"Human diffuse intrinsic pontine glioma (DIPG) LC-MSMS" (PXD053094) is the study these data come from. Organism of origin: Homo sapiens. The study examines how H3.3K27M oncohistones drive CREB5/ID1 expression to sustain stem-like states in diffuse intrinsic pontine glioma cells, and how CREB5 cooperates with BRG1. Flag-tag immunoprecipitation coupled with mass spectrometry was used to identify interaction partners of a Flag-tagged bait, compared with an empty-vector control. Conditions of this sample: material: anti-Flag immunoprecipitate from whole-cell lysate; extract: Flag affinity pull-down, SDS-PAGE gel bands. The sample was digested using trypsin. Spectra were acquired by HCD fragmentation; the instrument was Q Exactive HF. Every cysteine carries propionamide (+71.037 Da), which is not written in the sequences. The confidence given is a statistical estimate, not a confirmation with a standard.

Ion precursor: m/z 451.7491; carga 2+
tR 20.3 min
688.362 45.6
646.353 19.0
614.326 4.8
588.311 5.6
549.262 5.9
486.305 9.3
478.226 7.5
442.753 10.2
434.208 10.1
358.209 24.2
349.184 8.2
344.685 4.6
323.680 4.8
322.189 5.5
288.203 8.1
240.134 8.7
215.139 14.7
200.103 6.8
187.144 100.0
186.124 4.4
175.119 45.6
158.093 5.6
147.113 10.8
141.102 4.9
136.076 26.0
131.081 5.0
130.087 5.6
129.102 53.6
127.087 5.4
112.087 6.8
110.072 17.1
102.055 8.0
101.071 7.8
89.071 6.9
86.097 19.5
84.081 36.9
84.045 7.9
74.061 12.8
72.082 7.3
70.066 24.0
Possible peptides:
- TISDKPNK - highly likely, 95%
Chemical formula: C38H67N11O14 | Theoretical neutral mass: 901.4869 Da | Protein match: Zinc finger protein 462 (ZNF462, Q96JM2) | Location: 1735-1742 | Protein's organism: Homo sapiens | Observed mass: 901.484 Da
Identified fragments: P immonium at 70.066, a1 at 74.061, K-NH3 immonium at 84.081, L/I immonium at 86.097, y1-H2O at 129.102, y1-NH3 at 130.087, y1 at 147.113, a2 at 187.144, b2 at 215.139, y6++ at 344.685, y3 at 358.209, y4 at 486.305, y6 at 688.362